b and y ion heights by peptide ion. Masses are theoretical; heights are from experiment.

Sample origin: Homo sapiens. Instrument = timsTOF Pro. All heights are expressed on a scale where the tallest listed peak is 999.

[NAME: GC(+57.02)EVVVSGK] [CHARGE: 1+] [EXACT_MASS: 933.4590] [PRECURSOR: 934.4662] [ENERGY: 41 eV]
   mass/charge      intensity            Ion
       347.102            712             b3
       390.235            888             y4
       446.170            999             b4
       545.239            675             b5
       644.307            703             b6
       731.339            611             b7
       788.361            592             b8

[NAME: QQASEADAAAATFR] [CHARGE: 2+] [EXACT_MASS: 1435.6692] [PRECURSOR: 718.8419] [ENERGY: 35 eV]
   mass/charge      intensity            Ion
       328.162            764             b3
       565.309            958             y5
       636.346            571             y6
       707.383            459             y7
       822.410            948             y8
       872.374            999             b9
       893.448            744             y9
       943.412            500            b10
      1022.490            520            y10
      1109.522            500            y11
      1180.559            989            y12

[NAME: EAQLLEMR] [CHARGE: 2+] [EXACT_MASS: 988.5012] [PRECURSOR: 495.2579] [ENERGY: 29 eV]
   mass/charge      intensity            Ion
       306.159            999             y2
       435.202            908             y3
       442.230            484             b4
       548.286            734             y4
       661.370            620             y5
       789.429            507             y6
       860.466            575             y7

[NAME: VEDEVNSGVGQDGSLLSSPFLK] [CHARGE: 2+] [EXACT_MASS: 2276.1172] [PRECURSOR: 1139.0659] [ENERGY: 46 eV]
   mass/charge      intensity            Ion
       407.265            424             y3
       473.188            951             b4
       504.318            775             y4
       572.256            695             b5
       591.350            895             y5
       678.382            208             y6
       686.299            583             b6
       773.331            471             b7
       791.466            807             y7
       830.353            591             b8
       929.421            551             b9
      1163.631            448            y11
      1291.689            711            y12
      1348.711            999            y13

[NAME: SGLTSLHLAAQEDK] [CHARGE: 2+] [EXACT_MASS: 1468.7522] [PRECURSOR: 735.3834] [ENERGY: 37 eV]
   mass/charge      intensity            Ion
       359.193            514             b4
       446.225            756             b5
       590.278            607             y5
       661.315            532             y6
       696.367            999             b7
       774.399            765             y7
       809.452            215             b8
       911.458            616             y8
      1024.542            486             y9
      1111.574            327            y10
      1212.622            327            y11

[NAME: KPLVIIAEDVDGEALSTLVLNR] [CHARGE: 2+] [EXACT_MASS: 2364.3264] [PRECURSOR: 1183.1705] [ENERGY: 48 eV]
   mass/charge      intensity            Ion
       402.246            279             y3
       551.392            941             b5
       664.476            801             b6
       735.513            743             b7
       802.478            871             y7
       986.599            999             y9
      1078.651            697            b10
      1193.678            488            b11

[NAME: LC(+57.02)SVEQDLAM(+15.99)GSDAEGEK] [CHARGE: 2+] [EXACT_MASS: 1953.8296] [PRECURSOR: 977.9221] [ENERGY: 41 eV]
   mass/charge      intensity            Ion
       274.122            673             b2
       589.265            801             b5
       648.284            603             y6
       832.351            356             b7
      1010.410            999            y10
      1016.472            969             b9
      1366.579            831            y13

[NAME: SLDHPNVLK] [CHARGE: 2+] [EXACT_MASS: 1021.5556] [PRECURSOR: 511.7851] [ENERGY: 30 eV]
   mass/charge      intensity            Ion
       260.197            500             y2
       359.265            394             y3
       453.209            697             b4
       550.262            384             b5
       570.361            408             y5
       664.305            999             b6
       707.420            207             y6
       763.373            485             b7
       822.447            538             y7
       876.457            399             b8

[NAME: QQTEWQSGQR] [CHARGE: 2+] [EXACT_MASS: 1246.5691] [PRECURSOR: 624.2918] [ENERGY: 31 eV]
   mass/charge      intensity            Ion
       447.231            346             y4
       487.215            528             b4
       575.290            999             y5
       673.294            227             b5
       761.369            363             y6
       801.353            517             b6
       890.411            670             y7
       991.459            272             y8
      1119.518            199             y9

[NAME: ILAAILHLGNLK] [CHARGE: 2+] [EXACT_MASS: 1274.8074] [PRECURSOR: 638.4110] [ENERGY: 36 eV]
   mass/charge      intensity            Ion
       227.175            180             b2
       260.197            172             y2
       298.213            227             b3
       369.250            172             b4
       374.240            134             y3
       431.261            423             y4
       482.334            338             b5
       544.345            314             y5
       595.418            106             b6
       681.404            999             y6
       732.477            153             b7
       794.488            727             y7
       845.561            231             b8
       902.582             33             b9
       907.572            519             y8
       978.609            340             y9
      1016.625            158            b10
      1049.647            548            y10
      1129.709             92            b11
      1162.731             95            y11

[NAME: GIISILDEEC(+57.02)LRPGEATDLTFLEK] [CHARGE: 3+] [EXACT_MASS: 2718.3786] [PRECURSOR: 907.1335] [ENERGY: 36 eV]
   mass/charge      intensity            Ion
       284.197            498             b3
       371.229            654             b4
       484.313            661             b5
       536.308            171             y4
       597.397            999             b6
       637.356            251             y5
       660.838            839          y12++
       700.366            766          b12++
       712.424            167             b7
       738.888            803          y13++
       750.440            432             y6
       795.430            443          y14++
       841.467            105             b8
       875.446            494          y15++
       939.967            312          y16++
       966.514            276             y8
      1004.488            701          y17++
      1062.002            683          y18++
      1118.544            552          y19++
      1130.540            222            b10
      1175.086            549          y20++
      1218.602            443          y21++
      1222.623             76          b22++
      1243.624            291            b11
      1275.144            447          y22++
      1320.668            505            y12

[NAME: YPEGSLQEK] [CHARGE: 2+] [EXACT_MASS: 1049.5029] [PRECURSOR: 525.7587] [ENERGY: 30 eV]
   mass/charge      intensity            Ion
       404.214            357             y3
       661.352            517             y6
       775.362            241             b7
       790.394            999             y7
       887.447            497             y8
       904.405            396             b8

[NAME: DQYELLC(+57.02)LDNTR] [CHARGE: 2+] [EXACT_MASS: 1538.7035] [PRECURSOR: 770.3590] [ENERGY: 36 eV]
   mass/charge      intensity            Ion
       244.093            316             b2
       390.210            367             y3
       407.156            394             b3
       505.237            337             y4
       536.199            224             b4
       618.321            152             y5
       649.283            391             b5
       762.367            245             b6
       778.351            999             y6
       891.435            698             y7
       922.398            128             b7
      1004.519            549             y8
      1035.482            268             b8
      1133.562            167             y9
      1296.625             30            y10

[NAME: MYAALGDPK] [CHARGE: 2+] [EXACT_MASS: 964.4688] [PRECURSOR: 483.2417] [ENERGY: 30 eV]
   mass/charge      intensity            Ion
       244.166            269             y2
       295.111            299             b2
       366.148            314             b3
       416.214            266             y4
       437.185            495             b4
       529.298            341             y5
       600.335            999             y6
       607.291            127             b6
       671.372            845             y7
       834.436            353             y8